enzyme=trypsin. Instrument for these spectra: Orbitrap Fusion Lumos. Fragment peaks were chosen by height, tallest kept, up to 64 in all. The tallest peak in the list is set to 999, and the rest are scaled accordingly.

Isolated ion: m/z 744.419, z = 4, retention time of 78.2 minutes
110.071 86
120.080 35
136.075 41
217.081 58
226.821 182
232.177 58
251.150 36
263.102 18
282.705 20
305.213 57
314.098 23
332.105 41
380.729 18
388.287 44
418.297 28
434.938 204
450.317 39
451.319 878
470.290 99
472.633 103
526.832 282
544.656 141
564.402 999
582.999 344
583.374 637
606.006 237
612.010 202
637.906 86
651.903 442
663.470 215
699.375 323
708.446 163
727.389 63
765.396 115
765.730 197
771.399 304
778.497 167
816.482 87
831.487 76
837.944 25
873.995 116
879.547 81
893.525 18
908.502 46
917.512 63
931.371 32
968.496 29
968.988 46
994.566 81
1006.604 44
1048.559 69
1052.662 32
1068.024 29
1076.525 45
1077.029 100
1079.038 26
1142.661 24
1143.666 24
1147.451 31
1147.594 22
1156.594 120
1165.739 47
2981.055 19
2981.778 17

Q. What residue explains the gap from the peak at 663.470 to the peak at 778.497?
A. The step is 115.027; aspartate (D) has residue mass 115.027 and matches it.

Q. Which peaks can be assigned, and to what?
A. 110.071 -> imm. H | 120.080 -> imm. F | 217.081 -> internal TD | 251.150 -> internal IH | 263.102 -> internal FD | 282.705 -> y2^2+ | 305.213 -> tag ion | 314.098 -> internal TDD-H2O | 332.105 -> internal TDD | 434.938 -> b6^3+ | 451.319 -> y1 | 470.290 -> b3^2+ | 472.633 -> b7^3+ | 526.832 -> b4^2+ | 544.656 -> b9^3+ | 564.402 -> y2 | 582.999 -> b10^3+ | 583.374 -> b5^2+ | 612.010 -> b11^3+ | 651.903 -> b6^2+ | 663.470 -> y3 | 699.375 -> b13^3+ | 708.446 -> b7^2+ | 771.399 -> b15^3+ | 778.497 -> y4 | 816.482 -> b9^2+ | 873.995 -> b10^2+ | 879.547 -> y5 | 908.502 -> b11-H2O^2+ | 917.512 -> b11^2+ | 994.566 -> y6 | 1048.559 -> b13^2+ | 1052.662 -> b4 | 1147.594 -> b15-H2O^2+ | 1156.594 -> b15^2+ | 1165.739 -> b5

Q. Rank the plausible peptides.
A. [TMTpro]-SDK[TMTpro]IIHLTDDSFDTDVLK[TMTpro] [secure, 99%]

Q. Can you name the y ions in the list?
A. y1, y2, y3, y4, y5 and y6.

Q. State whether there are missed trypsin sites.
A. 1 (after K3).

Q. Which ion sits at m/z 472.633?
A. The signal at m/z 472.633 is annotated b7^3+: the first 7 residues (SDKIIHL), charge 3+.

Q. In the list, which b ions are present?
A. b3, b4, b5, b6, b7, b9, b10, b11, b13 and b15.